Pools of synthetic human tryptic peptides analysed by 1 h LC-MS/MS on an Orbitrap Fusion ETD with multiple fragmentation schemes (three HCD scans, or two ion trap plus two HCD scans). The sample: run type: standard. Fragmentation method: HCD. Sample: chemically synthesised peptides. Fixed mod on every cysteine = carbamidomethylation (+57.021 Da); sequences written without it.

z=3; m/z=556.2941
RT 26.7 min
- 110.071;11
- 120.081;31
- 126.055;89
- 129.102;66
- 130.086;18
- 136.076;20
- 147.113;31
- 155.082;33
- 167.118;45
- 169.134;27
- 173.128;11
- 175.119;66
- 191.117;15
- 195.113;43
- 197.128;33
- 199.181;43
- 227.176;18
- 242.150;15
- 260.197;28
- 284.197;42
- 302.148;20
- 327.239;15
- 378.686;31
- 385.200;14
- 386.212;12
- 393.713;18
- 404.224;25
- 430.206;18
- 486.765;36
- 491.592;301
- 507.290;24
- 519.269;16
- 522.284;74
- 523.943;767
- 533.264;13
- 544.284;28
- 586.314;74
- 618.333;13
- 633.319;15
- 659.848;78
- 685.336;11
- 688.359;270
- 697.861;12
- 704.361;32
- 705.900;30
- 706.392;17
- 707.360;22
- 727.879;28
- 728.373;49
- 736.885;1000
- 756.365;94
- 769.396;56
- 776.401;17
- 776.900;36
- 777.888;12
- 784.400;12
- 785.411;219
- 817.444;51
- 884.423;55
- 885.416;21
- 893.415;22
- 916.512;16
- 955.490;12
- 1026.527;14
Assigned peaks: 736.885 is y(14)++ | 523.943 is y(15)+++ | 491.592 is y(14)+++ | 688.359 is y(13)++ | 785.411 is y(15)++ | 659.848 is y(12)++ | 586.314 is y(11)++ | 522.284 is y(10)++ | 175.119 is y(1) | 769.396 is y(7)-NH3 | 728.373 is y(14)-NH3++ | 167.118 is a(2) | 195.113 is b(2) | 486.765 is y(9)++ | 776.900 is y(15)-NH3++ | 197.128 is int(VP) | 155.082 is int(PG) | 120.081 is immonium F | 727.879 is y(14)-H2O++ | 169.134 is int(VP-CO) | 404.224 is y(4) | 302.148 is int(PGF) | 393.713 is y(7)++ | 430.206 is int(PGFQ) | 776.401 is y(15)-H2O++ | 1026.527 is y(10)-NH3 | 385.200 is y(7)-NH3++ | 533.264 is y(5) | 955.490 is y(9)-NH3 | 386.212 is y(4)-H2O
ID: PPPGFQASVPREASAR 0.99
PTMs: none
Calculated monoisotopic mass: 1665.8587 Da
Precursor error: +1.1 ppm
Order taken from the database: S8-V9, P10-R11, A13-A15